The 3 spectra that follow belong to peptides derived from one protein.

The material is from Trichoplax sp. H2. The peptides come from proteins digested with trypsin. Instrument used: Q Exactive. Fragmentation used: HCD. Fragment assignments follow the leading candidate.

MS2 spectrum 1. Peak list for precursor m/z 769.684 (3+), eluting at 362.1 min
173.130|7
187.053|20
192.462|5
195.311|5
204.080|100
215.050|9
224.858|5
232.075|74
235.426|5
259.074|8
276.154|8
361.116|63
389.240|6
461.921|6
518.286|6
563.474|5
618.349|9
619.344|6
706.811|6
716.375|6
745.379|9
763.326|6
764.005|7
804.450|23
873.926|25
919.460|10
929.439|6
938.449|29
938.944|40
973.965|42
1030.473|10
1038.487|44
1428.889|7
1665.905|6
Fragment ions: [(204.080, "a2"), (232.075, "b2"), (276.154, "y2"), (361.116, "b3"), (389.240, "y3"), (618.349, "y5"), (745.379, "y13^2"), (764.005, "prec-17^3"), (804.450, "y7"), (873.926, "y15^2"), (919.460, "y8"), (929.439, "y16-18^2"), (938.449, "y16^2"), (938.944, "y16^2+i"), (973.965, "y17^2"), (1038.487, "y18^2")]
Leading candidate: C[Carbamidomethyl]AEAEQEVRDAEDSVTQLEK
Estimated confidence: 99%

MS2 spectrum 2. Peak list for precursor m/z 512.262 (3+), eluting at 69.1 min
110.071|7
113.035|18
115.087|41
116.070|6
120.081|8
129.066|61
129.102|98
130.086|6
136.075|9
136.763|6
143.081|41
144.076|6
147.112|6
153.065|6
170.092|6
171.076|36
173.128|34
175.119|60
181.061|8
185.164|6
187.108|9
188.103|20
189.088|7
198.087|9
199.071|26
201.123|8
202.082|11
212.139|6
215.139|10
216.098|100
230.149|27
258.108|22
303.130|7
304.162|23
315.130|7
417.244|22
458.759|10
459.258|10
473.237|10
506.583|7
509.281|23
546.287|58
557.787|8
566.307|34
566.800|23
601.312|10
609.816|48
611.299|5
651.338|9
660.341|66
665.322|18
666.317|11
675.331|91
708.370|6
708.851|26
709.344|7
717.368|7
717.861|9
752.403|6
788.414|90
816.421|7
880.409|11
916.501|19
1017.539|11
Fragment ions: [(171.076, "TS-18 internal"), (175.119, "y1"), (188.103, "a2"), (189.088, "TS internal"), (198.087, "b2-18"), (199.071, "b2-17"), (202.082, "SN internal"), (212.139, "TK-18 internal"), (216.098, "b2"), (230.149, "TK internal"), (303.130, "NTS internal"), (304.162, "y2"), (417.244, "y3"), (458.759, "y7^2"), (459.258, "y7^2+i"), (506.583, "prec-17^3"), (509.281, "y8^2"), (546.287, "y4"), (557.787, "y9-17^2"), (566.307, "y9^2"), (601.312, "y10-17^2"), (609.816, "y10^2"), (651.338, "y11-18^2"), (660.341, "y11^2"), (675.331, "y5"), (708.851, "y12-17^2"), (717.368, "y12^2"), (788.414, "y6"), (916.501, "y7")]
Leading candidate: TNTSNTKLEELER
Estimated confidence: 99%

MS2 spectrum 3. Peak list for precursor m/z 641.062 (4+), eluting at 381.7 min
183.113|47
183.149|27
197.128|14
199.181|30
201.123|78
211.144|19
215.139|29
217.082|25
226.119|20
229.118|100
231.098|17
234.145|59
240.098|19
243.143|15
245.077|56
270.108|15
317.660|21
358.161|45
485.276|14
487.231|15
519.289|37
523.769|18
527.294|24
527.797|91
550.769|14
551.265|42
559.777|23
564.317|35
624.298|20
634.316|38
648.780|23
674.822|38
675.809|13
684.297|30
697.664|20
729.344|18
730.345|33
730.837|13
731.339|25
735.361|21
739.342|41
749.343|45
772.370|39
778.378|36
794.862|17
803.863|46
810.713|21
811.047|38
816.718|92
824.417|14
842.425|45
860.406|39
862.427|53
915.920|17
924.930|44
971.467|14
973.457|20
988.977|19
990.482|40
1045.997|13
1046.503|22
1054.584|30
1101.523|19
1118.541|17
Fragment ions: [(201.123, "a2"), (217.082, "ES internal"), (229.118, "b2"), (231.098, "ET internal"), (234.145, "y2"), (245.077, "DE internal"), (317.660, "y5^2"), (358.161, "b3"), (485.276, "ELNK internal"), (487.231, "y8-17^2"), (519.289, "y4"), (550.769, "y9-18^2"), (551.265, "y9-17^2"), (559.777, "y9^2"), (624.298, "y10^2"), (634.316, "y5"), (674.822, "y11^2"), (697.664, "y17^3"), (731.339, "y6-18"), (735.361, "y18^3"), (739.342, "y12^2"), (749.343, "y6"), (778.378, "y19^3"), (794.862, "y13-18^2"), (803.863, "y13^2"), (816.718, "y20^3"), (824.417, "b7-18"), (842.425, "b7"), (860.406, "y14^2"), (862.427, "y7"), (915.920, "y15-18^2"), (924.930, "y15^2"), (973.457, "y8-17"), (988.977, "y16^2"), (990.482, "y8"), (1045.997, "y17^2"), (1046.503, "y17^2+i"), (1101.523, "y9-17"), (1118.541, "y9")]
Leading candidate: IDELNKEIEETEQQLDDRESK
Estimated confidence: 99%

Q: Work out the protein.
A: Tropomyosin (TRIADDRAFT_60383, B3S827, Trichoplax adhaerens).

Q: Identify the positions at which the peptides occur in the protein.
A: IDELNKEIEETEQQLDDRESK (43-63), TNTSNTKLEELER (92-104), CAEAEQEVRDAEDSVTQLEK (190-209).

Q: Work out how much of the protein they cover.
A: The peptides cover 54 of the 242 residues, i.e. 22%.